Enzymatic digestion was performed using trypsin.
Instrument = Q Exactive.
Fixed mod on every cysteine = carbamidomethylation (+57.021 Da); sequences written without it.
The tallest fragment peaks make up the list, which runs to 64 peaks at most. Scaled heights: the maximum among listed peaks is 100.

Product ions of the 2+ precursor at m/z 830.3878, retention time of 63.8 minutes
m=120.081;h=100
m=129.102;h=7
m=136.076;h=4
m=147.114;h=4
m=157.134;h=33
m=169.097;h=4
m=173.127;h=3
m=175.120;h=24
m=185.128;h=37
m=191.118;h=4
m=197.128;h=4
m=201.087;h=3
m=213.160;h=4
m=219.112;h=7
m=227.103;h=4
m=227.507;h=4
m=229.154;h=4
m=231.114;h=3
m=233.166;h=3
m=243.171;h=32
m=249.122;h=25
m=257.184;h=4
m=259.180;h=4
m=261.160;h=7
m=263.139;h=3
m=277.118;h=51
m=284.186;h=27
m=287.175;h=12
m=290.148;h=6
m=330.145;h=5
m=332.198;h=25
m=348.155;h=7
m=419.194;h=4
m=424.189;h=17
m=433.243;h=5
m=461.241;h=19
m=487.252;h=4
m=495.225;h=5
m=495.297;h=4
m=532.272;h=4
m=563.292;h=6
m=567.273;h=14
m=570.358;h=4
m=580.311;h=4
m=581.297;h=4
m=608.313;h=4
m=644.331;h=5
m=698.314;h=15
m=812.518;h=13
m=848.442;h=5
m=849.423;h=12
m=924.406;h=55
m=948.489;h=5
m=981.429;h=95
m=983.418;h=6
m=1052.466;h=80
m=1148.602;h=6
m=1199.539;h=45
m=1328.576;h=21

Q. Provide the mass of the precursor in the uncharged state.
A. 1658.761 Da, the result of (m/z minus 1.00728) times 2.

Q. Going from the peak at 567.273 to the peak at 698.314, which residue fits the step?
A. The gap is 131.041, which matches methionine (M), residue mass 131.040.

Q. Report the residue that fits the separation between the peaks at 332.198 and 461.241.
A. A residue mass of 129.043, that of glutamate (E), matches the observed gap of 129.043.

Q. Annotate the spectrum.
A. 120.081 Imm-F; 157.134 a_2; 175.120 y_1; 185.128 b_2; 191.118 internal FA-CO; 219.112 internal FA; 227.103 internal PE; 233.166 internal LF-CO; 249.122 internal FE-CO; 261.160 internal LF; 277.118 internal FE; 330.145 internal EFA-H2O; 332.198 b_3; 348.155 internal EFA; 424.189 internal FEF; 433.243 a_4; 461.241 b_4; 495.225 internal FEFA; 567.273 y_5; 580.311 a_5; 608.313 b_5; 698.314 y_6; 924.406 y_8; 981.429 y_9; 1052.466 y_10; 1199.539 y_11; 1328.576 y_12

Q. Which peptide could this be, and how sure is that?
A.
1. ALFEFAGPEMGFGMR: 99%